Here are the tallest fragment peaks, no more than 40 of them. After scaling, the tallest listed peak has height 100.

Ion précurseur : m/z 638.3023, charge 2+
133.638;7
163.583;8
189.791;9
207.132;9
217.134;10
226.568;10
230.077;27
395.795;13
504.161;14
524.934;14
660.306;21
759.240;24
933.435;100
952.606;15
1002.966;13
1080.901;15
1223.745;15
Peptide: NDISSVENQNR (confidence 0.90)
Mods: none; Calculated monoisotopic mass: 1274.5851 Da; Cleavages seen: 3 of 10; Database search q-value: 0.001; Precursor neutral mass: 1274.590 Da
Explained peaks: b2 at 230.08; y5 at 660.31; y8 at 933.44

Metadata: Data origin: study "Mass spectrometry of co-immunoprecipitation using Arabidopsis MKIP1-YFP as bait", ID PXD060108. Biological source: Arabidopsis thaliana. Co-immunoprecipitation with anti-YFP beads coupled to shotgun proteomics was used to identify proteins bound to the plastid protein MKIP1 in Arabidopsis lines expressing MKIP1-YFP, with untransformed wild-type (Col-0) plants as controls. Three independent experiments with multiple replicate plants were analysed separately. Sample conditions: strain: Col-0; extract: anti-YFP co-immunoprecipitate. The sample was digested using trypsin. Instrument of acquisition: Q Exactive. The software merged each recognised isotope cluster into one peak at charge 1.